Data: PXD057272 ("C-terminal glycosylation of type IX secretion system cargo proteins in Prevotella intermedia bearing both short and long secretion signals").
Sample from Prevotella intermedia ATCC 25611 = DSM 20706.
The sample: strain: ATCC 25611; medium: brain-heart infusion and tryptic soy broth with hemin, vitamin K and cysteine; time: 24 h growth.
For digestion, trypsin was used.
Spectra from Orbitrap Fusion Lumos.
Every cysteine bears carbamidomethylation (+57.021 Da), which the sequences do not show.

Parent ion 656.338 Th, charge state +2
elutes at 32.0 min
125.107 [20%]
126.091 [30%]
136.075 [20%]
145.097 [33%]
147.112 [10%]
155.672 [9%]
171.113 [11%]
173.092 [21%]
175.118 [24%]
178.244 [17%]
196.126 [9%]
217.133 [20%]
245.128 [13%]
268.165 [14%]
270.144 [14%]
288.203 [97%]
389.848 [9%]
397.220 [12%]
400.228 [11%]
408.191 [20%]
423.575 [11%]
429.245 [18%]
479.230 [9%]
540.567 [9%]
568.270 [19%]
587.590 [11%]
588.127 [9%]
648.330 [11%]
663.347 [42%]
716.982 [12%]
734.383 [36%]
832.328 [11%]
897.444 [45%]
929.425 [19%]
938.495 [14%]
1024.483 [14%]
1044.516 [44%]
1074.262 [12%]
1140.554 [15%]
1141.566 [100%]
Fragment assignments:
175.12 → y1 +R
288.20 → y2 +I
663.35 → y5 +PYD
734.38 → y6 +A
897.44 → y7 +Y
1044.52 → y8 +F
1141.57 → y9 +P
171.11 → b1 +[Acetyl]-K
268.17 → b2 +P
1024.48 → b8
397.22 → b3-H2O
217.13 → internal-PF-CO
245.13 → internal-PF
408.19 → internal-PFY
479.23 → internal-PFYA
136.08 → imm Y
Peptide matches: {"[Acetyl]-KPFYAPYDIR": "moderate", "K[Acetyl]PFYAPYDIR": "very weak"}
The peaks do not settle the modification site.
Observed mass: 1310.661 Da